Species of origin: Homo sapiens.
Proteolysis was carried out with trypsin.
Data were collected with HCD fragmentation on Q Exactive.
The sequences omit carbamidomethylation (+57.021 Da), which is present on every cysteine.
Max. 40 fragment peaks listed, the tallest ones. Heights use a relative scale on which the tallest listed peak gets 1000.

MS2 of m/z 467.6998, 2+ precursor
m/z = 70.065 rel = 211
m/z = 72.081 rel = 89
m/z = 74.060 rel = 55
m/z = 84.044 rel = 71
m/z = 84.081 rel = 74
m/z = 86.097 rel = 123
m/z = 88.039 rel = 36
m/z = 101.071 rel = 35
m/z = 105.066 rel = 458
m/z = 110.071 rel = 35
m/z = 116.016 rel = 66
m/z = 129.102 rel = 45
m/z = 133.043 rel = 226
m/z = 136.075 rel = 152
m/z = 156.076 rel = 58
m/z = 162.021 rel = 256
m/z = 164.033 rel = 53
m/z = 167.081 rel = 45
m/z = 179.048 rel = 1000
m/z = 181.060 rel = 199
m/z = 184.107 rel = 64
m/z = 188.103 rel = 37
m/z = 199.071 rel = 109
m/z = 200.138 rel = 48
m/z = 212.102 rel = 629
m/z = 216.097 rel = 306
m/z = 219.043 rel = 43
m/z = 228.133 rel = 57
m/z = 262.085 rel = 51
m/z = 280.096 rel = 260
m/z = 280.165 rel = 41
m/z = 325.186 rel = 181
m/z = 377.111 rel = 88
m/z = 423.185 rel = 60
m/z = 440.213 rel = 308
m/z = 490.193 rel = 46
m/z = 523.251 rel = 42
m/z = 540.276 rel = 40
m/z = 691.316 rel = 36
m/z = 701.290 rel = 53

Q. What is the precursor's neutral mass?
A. 933.385 Da, from (m/z − 1.00728) × 2.

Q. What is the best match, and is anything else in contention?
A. SQPNLDTC, confident, 98%

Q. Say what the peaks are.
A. y1 (179.048), internal-PN (212.102), internal-PNLD (440.213), b2 (216.097), y2 (280.096), C(cam) immonium (133.043), P immonium (70.065), internal-PNL (325.186), L/I immonium (86.097), b2-NH3 (199.071), y3-H2O (377.111), Q-NH3 immonium (84.044), internal-PN-CO (184.107), internal-NL (228.133), T immonium (74.060), y6-H2O (701.290), y2-H2O (262.085), internal-NL-CO (200.138), y4-H2O (490.193), b5-NH3 (523.251), b5 (540.276), a2 (188.103), D immonium (88.039), Q immonium (101.071)

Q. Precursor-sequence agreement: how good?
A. m/z calculated: 467.7004. Resulting error: -1.2 ppm.

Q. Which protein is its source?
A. Cystatin-S (CST4, P01036), residues 97 to 104 (other genes whose proteins hold it: 2).

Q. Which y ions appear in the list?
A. y1 and y2.